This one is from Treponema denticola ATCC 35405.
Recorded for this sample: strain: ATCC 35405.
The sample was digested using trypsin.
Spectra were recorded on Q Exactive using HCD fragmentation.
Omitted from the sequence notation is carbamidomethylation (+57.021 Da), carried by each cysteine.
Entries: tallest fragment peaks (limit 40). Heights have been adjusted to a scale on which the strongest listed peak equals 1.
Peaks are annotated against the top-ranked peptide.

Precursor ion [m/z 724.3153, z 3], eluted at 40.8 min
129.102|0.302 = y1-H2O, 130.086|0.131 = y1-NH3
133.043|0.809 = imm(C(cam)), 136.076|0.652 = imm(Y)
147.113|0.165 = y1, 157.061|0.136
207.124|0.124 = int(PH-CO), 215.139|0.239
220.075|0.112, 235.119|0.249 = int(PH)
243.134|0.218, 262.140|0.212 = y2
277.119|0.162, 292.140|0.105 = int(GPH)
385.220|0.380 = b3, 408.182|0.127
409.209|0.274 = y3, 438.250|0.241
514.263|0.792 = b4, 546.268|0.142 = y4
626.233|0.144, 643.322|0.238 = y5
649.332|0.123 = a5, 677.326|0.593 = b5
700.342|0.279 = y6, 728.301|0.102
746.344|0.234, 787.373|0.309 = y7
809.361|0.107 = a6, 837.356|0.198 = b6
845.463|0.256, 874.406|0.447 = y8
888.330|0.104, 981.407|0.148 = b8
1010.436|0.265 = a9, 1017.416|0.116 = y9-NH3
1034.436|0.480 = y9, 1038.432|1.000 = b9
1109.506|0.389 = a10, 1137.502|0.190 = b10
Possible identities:
- RIDEYCSGGVCSSGPHFDK	99%
Modified residues: only the fixed ones; Molecular formula: C90H135N27O32S2; Precursor mass error: +1.5 ppm; Share of listed intensity explained: 82%; Backbone bonds with an ion: 15 of 18; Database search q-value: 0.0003; Precursor neutral mass: 2169.924 Da